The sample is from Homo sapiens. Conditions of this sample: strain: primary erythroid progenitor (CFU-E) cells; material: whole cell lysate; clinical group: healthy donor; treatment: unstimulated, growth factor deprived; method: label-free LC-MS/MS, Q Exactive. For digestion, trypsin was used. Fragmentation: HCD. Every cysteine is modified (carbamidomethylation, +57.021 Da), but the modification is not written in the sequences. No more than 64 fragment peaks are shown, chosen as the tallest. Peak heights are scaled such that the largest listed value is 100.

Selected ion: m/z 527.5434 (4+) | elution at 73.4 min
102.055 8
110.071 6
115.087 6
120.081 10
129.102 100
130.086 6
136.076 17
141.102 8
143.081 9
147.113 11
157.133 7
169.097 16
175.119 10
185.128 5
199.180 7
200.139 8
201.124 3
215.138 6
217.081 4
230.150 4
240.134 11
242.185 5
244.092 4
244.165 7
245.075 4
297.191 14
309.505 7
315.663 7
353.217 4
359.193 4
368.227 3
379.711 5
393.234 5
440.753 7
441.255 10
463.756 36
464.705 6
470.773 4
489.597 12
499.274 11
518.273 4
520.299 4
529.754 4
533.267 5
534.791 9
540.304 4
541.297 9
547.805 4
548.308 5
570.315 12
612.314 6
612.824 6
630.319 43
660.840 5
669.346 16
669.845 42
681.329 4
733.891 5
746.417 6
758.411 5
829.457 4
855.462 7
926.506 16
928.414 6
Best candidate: TN[+0.9840]GLTKPAALAAAPAKPGGAGGSK
Conf.: secure, 99%
Chemical formula: C91H155N27O30
Theoretical neutral mass: 2106.1433 Da
Explained intensity: 52%
Bond coverage: 12 of 23
Protein's organism: Homo sapiens
Neutral mass: 2106.144 Da
Order taken from the database: T1-N2, G3-K6, P7-A9, G18-S23
Assigned peaks: 129.102 y1-H2O, 630.319 y8, 463.756 y11^2, 926.506 y11, 297.191 internal KPA, 570.315 y14^2, 240.134 internal PAA, 499.274 y12^2, 147.113 y1, 534.791 y13^2, 855.462 b9, 309.505 y11^3, 315.663 y8^2, 612.314 y8-H2O, 130.086 y1-NH3, 746.417 y18^2, 533.267 y7, 379.711 y9^2, 758.411 y9, 217.081 b2, 520.299 b11^2, 829.457 y10, 353.217 internal PAAL, 368.227 internal KPAA